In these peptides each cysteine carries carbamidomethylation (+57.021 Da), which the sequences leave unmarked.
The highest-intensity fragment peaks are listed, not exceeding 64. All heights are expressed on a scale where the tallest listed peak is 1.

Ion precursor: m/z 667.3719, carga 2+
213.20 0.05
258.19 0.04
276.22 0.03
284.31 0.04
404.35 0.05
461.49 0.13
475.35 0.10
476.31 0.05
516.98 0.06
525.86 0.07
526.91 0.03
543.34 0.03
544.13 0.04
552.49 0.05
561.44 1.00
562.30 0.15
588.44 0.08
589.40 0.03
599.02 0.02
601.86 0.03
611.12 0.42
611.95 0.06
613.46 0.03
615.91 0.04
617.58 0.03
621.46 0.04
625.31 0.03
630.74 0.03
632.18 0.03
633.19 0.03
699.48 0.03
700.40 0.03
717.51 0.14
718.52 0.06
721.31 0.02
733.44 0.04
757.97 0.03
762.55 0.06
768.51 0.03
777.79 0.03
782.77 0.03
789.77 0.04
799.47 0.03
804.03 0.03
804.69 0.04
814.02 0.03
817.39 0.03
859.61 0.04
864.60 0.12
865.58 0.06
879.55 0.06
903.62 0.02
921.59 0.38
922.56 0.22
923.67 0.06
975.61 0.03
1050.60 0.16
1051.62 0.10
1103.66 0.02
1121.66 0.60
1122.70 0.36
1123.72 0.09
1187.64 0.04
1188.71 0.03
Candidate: IVAEGFEIAKEK [0.99]
Modifications: none
Calculated monoisotopic mass: 1332.7289 Da
Explained intensity: 73%
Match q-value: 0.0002
Residues whose order the peaks leave open: none
Peak labels: 213.20 b2, 258.19 y2-H2O, 276.22 y2, 284.31 b3, 404.35 y3, 461.49 y8++, 475.35 y4, 525.86 y9++, 561.44 y10++, 588.44 y5, 611.12 y11++, 699.48 y6-H2O, 717.51 y6, 859.61 b8, 864.60 y7, 865.58 y7 isotope, 903.62 y8-H2O, 921.59 y8, 922.56 y8 isotope, 1050.60 y9, 1051.62 y9 isotope, 1103.66 y10-H2O, 1121.66 y10, 1122.70 y10 isotope, 1187.64 b11, 1188.71 b11 isotope

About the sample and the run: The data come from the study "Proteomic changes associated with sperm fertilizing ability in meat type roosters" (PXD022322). Species: Gallus gallus. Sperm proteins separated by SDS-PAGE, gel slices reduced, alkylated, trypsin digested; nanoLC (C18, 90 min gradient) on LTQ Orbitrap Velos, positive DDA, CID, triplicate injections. Experimental condition: material: spermatozoa. Proteins were subjected to digestion with trypsin. Recorded on LTQ Orbitrap Velos. Expect fragment mass errors of up to 0.5 m/z.